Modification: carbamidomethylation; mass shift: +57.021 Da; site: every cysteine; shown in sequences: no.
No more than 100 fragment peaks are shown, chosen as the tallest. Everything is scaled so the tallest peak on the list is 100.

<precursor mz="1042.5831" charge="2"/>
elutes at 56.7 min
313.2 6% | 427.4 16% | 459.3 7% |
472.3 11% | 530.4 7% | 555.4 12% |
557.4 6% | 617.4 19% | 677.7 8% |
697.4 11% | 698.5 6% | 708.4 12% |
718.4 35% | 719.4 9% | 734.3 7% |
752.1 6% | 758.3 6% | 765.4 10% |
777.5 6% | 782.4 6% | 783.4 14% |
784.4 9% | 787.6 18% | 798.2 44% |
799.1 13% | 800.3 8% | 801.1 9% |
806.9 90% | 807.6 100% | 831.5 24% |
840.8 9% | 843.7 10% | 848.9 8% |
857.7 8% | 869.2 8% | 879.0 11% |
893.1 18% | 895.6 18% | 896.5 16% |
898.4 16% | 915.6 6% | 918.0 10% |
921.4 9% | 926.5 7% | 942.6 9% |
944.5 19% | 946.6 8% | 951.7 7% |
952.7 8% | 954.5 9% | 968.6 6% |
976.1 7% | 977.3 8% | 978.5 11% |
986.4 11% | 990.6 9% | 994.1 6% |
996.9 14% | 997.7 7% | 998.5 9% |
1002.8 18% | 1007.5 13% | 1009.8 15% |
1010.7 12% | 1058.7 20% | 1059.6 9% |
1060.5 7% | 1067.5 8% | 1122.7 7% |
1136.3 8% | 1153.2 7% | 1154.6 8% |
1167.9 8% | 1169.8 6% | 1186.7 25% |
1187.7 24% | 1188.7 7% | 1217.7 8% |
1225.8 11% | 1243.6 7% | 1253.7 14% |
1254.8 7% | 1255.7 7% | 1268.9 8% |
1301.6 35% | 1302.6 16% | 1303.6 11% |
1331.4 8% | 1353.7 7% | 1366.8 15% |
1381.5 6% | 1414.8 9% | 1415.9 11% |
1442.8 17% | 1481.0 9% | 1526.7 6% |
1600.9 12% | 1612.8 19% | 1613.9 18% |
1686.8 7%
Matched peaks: 459.3 y4, 530.4 y5 +A, 617.4 y6 +S, 718.4 y7 +T, 831.5 y8 +L, 944.5 y9 +L, 1058.7 y10 +N, 1186.7 y11 +K, 1301.6 y12 +D, 1414.8 y13 +L, 758.3 y14^2 +T, 1612.8 y15 +P, 806.9 y15^2, 893.1 y17^2 +GD, 942.6 y18^2 +V, 472.3 b5, 783.4 b8 +PTL, 898.4 b9 +D, 1253.7 b12 +KNL, 1366.8 b13 +L, 848.9 b17^2, 926.5 y9-18, 1169.8 y11-17, 798.2 y15-18^2, 765.4 b8-18, 998.5 a10, 1526.7 a15, 719.4 y7 13C, 1059.6 y10 13C, 1254.8 b12 13C, 1302.6 y12 13C, 1613.9 y15 13C
Proposed peptides:
  LSVGDPTLDKNLLTSAAQIK	99%
Modified residues: none; Mass error: -0.4 ppm; Matched intensity: 43%

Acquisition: The sample comes from Trypanosoma cruzi Dm28c. Proteolysis: trypsin. The data come from LTQ Orbitrap XL ETD. Fragments were measured at unit resolution, so match them within 0.5 m/z.